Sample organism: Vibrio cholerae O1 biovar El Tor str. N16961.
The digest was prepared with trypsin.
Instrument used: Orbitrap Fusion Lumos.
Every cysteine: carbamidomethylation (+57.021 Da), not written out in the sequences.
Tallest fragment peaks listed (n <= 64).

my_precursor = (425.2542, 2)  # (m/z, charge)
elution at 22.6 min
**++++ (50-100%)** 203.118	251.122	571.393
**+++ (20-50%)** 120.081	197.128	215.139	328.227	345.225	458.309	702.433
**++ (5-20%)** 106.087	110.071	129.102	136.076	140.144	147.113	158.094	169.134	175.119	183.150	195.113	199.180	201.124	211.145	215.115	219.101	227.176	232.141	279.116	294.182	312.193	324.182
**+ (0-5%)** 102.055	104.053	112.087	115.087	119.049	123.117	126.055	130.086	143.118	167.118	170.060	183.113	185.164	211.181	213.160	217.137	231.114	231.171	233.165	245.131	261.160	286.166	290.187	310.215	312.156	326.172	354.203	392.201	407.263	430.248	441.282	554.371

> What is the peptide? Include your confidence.
FMLLIGR
Posterior probability: 0.99
Lower-ranked matches: none close

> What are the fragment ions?
- y1, 175.119
- y2, 232.141
- y3, 345.225
- y4, 458.309
- y5, 571.393
- y6, 702.433
- b2, 279.116
- b3, 392.201
- y1-17, 158.094
- y2-17, 215.115
- y4-17, 441.282
- y5-17, 554.371
- a2, 251.122
- int LL-28, 199.180
- int ML-28, 217.137
- int LL, 227.176
- int ML, 245.131
- Imm-M, 104.053
- Imm-R-17, 112.087
- Imm-F, 120.081